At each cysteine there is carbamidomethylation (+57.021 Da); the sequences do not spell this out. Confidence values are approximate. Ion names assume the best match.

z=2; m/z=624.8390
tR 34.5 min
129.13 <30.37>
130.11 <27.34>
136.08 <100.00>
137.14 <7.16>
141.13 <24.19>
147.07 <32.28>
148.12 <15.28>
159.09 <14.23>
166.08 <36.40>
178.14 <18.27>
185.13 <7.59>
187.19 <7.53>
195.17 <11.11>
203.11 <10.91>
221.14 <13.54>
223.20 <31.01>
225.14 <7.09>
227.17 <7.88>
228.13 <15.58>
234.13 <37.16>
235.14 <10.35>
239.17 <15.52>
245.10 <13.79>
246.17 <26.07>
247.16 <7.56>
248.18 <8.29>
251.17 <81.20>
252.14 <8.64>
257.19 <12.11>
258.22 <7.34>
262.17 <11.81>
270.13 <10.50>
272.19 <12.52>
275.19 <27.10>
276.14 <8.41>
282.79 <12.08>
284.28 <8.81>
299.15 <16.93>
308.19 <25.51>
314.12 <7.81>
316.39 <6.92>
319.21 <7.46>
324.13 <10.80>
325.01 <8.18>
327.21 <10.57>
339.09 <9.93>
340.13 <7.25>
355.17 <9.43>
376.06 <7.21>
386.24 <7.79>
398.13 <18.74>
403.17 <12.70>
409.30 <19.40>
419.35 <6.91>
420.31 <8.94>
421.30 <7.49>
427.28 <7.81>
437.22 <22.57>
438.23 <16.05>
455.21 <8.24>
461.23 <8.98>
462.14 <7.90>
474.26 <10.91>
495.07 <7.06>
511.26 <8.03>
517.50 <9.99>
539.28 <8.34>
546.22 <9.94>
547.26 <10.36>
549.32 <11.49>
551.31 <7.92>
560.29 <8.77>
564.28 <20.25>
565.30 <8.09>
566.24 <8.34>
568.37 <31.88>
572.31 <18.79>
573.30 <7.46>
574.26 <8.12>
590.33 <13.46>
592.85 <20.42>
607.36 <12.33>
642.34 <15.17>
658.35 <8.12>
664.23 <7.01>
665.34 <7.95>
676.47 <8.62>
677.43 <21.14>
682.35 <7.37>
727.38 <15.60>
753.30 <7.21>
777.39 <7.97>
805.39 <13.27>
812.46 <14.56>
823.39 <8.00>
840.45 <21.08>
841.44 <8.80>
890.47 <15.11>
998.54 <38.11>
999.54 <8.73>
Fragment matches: {"y1": 147.07, "y2": 246.17, "y3": 409.30, "y4": 572.31, "y8": 998.54, "y9++": 568.37, "b2": 251.17, "b3": 308.19, "b4": 421.30, "b5": 549.32, "b6": 677.43, "b7": 840.45, "y1-H2O": 129.13, "y5-H2O": 682.35, "b4-H2O": 403.17, "b7-NH3": 823.39, "a2": 223.20, "immonium Y": 136.08, "y4 iso1": 573.30, "b7 iso1": 841.44, "y8 iso1": 999.54}
What it could be:
#1 LHGLQQYYVK	high, 99%
Modifications: none
Molecular formula: C59H89N15O15
Calculated monoisotopic mass: 1247.6663 Da
Error: -2.2 ppm
Share of listed intensity explained: 37%
Bonds covered: 9 of 9
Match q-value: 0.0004
Precursor neutral mass: 1247.663 Da
Specificity: one end was not made by the enzyme

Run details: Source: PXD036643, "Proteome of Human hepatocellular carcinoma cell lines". Biological source: Homo sapiens. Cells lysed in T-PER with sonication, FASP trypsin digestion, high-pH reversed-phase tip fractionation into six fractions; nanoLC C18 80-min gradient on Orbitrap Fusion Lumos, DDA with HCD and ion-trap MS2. Enzyme used for proteolysis: trypsin. Note that fragmentation was by HCD. Expect fragment mass errors of up to 0.5 m/z.